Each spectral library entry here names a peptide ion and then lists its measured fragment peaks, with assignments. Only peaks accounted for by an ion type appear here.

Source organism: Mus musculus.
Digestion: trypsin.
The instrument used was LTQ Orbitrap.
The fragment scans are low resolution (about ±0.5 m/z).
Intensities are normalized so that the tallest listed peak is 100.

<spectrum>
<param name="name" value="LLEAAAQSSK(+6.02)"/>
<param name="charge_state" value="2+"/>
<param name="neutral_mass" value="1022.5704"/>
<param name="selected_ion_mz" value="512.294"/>
<mzs>199.18 227.17 327.23 356.15 427.20 455.21 498.27 503.36 526.29 597.41 668.30 779.37 797.46</mzs>
<intensities>10 22 15 6 10 12 19 66 20 23 28 4 100</intensities>
<ion>"a2" "b2" "y3" "b3" "b4" "y4" "b5" "precursor-H2O^2" "y5" "y6" "y7" "y8-H2O" "y8"</ion>
</spectrum>
Confidence in the match: almost certain, 99%

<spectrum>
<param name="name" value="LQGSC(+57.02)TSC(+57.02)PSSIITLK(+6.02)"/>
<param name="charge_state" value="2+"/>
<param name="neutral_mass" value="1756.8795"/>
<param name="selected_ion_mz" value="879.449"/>
<mzs>367.24 480.32 593.33 629.00 680.40 686.82 759.23 767.33 864.29 865.27 870.23 1024.48 1025.46 1111.38 1112.45 1212.38 1213.32 1260.52 1261.47 1278.17 1372.42 1391.42 1459.57 1516.57 1517.69</mzs>
<intensities>21 11 5 6 6 5 13 7 100 68 6 34 16 38 22 27 15 8 5 9 21 5 5 33 28</intensities>
<ion>"y3" "y4" "y5" "b6-H2O" "y6" "y12^2" "y14^2" "y7" "y8" "y8 M+1" "precursor-H2O^2" "y9" "y9 M+1" "y10" "y10 M+1" "y11" "y11 M+1" "b12-H2O" "b12-H2O M+1" "b12" "y12" "b13" "y13" "y14" "y14 M+1"</ion>
</spectrum>
Confidence in the match: almost certain, 99%